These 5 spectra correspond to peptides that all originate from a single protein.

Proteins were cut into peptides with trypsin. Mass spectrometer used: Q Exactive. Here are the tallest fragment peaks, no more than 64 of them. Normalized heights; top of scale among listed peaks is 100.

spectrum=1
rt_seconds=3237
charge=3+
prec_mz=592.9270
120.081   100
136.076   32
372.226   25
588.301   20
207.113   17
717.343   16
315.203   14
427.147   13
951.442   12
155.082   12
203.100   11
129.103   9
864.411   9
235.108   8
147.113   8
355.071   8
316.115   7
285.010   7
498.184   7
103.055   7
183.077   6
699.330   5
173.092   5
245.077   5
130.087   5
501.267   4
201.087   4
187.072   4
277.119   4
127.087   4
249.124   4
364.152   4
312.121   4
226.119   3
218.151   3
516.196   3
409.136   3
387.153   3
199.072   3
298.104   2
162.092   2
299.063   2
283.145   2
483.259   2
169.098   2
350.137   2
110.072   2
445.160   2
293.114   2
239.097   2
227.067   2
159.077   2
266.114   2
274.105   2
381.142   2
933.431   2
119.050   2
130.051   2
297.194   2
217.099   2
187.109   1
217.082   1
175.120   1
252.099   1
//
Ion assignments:
ion	m/z
y1	147.113
y2	218.151
y3	315.203
y4	372.226
y5	501.267
y6	588.301
y7	717.343
y8	864.411
y9	951.442
b2	201.087
b4	445.160
b5	516.196
y1-H2O	129.103
y1-NH3	130.087
y3-H2O	297.194
y5-H2O	483.259
y7-H2O	699.330
y9-H2O	933.431
b2-H2O	183.077
b3-H2O	312.121
b4-H2O	427.147
b5-H2O	498.184
a2	173.092
int(GP-CO)	127.087
int(GP)	155.082
int(DA-CO)	159.077
int(PA)	169.098
int(DA)	187.072
int(ES-H2O)	199.072
int(AY-CO)	207.113
int(ES)	217.082
int(GPA)	226.119
int(ED-H2O)	227.067
int(AY)	235.108
int(ED)	245.077
int(FE-CO)	249.124
int(SEG)	274.105
int(FE)	277.119
int(AED-H2O)	298.104
int(AED)	316.115
int(DAY)	350.137
int(SFE)	364.152
int(AEDA)	387.153
immonium F	120.081
immonium Y	136.076
Leading candidate: EAEDAYFSFESEGPAK
Confidence: 0.99

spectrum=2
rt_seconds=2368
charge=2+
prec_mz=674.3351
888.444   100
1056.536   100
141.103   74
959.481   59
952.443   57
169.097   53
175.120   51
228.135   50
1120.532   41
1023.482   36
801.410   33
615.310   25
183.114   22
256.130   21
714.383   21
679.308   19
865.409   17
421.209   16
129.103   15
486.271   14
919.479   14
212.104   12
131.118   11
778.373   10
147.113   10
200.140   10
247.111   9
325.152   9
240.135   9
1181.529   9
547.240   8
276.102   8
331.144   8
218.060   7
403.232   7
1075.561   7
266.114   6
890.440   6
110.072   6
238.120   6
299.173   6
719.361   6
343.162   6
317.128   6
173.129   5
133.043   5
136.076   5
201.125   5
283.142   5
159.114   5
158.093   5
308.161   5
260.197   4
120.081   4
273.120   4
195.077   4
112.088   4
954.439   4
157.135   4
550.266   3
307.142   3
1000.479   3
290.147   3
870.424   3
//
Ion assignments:
ion	m/z
y1	175.120
y2	290.147
y3	403.232
y4	550.266
y5	679.308
y6	778.373
y7	865.409
y8	952.443
y9	1023.482
y10	1120.532
b2	228.135
y1-NH3	158.093
y2-NH3	273.120
y4-CH4SO	486.271
y5-CH4SO	615.310
y6-CH4SO	714.383
y7-CH4SO	801.410
y8-CH4SO	888.444
y9-CH4SO	959.481
y10-CH4SO	1056.536
b3-NH3	308.161
a2	200.140
int(PAS-H2O)	238.120
int(PAS)	256.130
int(NPA)	283.142
int(PASS)	343.162
immonium R-NH3	112.088
Leading candidate: INPASSVEM[Oxidation]IDR
Confidence: 0.99
Apparently also in the isolation window: IC[Carbamidomethyl]GVTVTDENLK [z=2] - y1 147.113, y2 260.197, b3 331.144, y6 719.361, y8 919.479, y10 1075.561

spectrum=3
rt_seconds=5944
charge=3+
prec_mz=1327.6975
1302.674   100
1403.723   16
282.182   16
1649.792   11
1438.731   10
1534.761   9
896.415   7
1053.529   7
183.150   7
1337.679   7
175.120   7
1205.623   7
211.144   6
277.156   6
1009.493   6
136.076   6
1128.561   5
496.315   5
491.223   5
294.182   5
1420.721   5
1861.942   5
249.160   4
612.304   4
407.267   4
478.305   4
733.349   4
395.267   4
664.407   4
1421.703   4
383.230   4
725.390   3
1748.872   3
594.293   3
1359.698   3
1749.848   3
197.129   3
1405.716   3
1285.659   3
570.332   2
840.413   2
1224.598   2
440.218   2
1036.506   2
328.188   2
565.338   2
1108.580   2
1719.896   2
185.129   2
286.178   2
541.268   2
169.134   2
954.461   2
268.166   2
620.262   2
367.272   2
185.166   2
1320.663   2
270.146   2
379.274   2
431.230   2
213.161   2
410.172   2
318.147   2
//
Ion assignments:
ion	m/z
y1	175.120
y4	491.223
y5	620.262
y6	733.349
y7	896.415
y8	1009.493
y10	1205.623
y11	1302.674
y12	1403.723
y13	1534.761
y14	1649.792
y15	1748.872
y16	1861.942
b2	277.156
b3	440.218
b4	541.268
b5	612.304
b6	725.390
b7	840.413
b8	954.461
b9	1053.529
b11	1224.598
b12	1337.679
b13	1438.731
b16	1719.896
y11-NH3	1285.659
b5-H2O	594.293
b9-NH3	1036.506
b12-NH3	1320.663
b13-H2O	1420.721
b13-NH3	1421.703
a2	249.160
int(PV-CO)	169.134
int(PI-CO)	183.150
int(AL)	185.129
int(VI-CO)	185.166
int(PV)	197.129
int(PI)	211.144
int(VI)	213.161
int(TAL-H2O)	268.166
int(PIA)	282.182
int(TAL)	286.178
int(PPV)	294.182
int(IVD)	328.188
int(TPIA)	383.230
int(PIAL)	395.267
int(PPVI)	407.267
int(PIALT)	496.315
int(PPVIY)	570.332
immonium Y	136.076
Leading candidate: LYYTALDNVGNLTPIALTSVIVDMTPPVIYLENSDR
Confidence: 0.99

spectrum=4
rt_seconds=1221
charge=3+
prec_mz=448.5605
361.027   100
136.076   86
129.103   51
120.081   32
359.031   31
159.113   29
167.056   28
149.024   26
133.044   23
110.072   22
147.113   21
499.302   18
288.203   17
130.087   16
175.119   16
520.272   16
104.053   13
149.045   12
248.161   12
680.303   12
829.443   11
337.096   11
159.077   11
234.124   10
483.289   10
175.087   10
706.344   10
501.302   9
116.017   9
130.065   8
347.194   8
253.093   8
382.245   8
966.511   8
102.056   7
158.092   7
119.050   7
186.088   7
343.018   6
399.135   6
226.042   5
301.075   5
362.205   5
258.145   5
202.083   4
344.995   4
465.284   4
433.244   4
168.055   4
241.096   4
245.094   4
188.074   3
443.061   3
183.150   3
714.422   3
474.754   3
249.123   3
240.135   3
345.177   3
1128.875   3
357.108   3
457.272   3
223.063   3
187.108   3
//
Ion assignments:
ion	m/z
y1	147.113
y2	248.161
y3	362.205
y4	433.244
y5	520.272
y6	680.303
b5	501.302
y1-H2O	129.103
y1-NH3	130.087
y3-NH3	345.177
b4-H2O	382.245
b5-H2O	483.289
immonium C(cam)	133.044
immonium Y	136.076
Leading candidate: KGLTTYC[Carbamidomethyl]SANTK
Confidence: 0.99

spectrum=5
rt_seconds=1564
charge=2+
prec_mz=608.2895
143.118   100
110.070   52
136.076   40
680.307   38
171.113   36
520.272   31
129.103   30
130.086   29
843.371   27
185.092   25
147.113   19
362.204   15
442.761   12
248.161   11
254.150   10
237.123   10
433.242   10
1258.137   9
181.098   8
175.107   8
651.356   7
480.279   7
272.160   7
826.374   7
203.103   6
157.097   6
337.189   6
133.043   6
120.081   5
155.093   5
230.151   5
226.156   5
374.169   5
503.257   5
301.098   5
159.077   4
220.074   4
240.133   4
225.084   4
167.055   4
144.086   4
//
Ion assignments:
ion	m/z
y1	147.113
y2	248.161
y3	362.204
y4	433.242
y5	520.272
y6	680.307
y7	843.371
b2	171.113
b3	272.160
y1-H2O	129.103
y1-NH3	130.086
y2-H2O	230.151
b3-H2O	254.150
a2	143.118
int(SA)	159.077
int(TT-CO)	175.107
int(TT-H2O)	185.092
int(TT)	203.103
int(SANT)	374.169
immonium C(cam)	133.043
immonium Y	136.076
Leading candidate: GLTTYC[Carbamidomethyl]SANTK
Confidence: 0.99

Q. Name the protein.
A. Ig-like domain-containing protein (TPHV1_120073, A0A0B7GQT3, Treponema phagedenis).

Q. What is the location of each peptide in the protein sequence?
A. KGLTTYCSANTK (130-141), GLTTYCSANTK (131-141), EAEDAYFSFESEGPAK (175-190), LYYTALDNVGNLTPIALTSVIVDMTPPVIYLENSDR (191-226), INPASSVEMIDR (321-332).

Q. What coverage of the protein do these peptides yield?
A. 76 of its 392 residues (19%).